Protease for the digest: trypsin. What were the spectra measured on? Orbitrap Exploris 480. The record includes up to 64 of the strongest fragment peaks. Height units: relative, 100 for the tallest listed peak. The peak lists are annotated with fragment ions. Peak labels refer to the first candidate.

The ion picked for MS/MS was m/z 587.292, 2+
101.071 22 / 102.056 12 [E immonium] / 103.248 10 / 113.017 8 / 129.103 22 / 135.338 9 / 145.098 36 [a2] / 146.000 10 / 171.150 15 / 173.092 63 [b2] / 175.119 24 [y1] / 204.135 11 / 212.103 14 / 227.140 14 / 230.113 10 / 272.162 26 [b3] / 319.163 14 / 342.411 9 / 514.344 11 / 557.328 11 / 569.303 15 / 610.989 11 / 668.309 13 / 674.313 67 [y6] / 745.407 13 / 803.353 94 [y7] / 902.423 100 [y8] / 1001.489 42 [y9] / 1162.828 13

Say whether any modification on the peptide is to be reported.
No.

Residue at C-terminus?
Arginine, symbol R.

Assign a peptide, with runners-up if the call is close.
TAVVESPEGER
Match probability: 99%
Other possibilities: none found

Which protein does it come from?
Plasma membrane ATPase 1 (PMA1, P05030), residues 459 to 469 (not unique: other genes encoding it, 1).

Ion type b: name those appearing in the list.
b2 and b3.

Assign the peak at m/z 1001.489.
m/z 1001.489: y9, the last 9 residues (VVESPEGER), charge 1+.

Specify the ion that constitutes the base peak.
What appears at m/z 902.423 is y8, namely the last 8 residues (VESPEGER), charge 1+.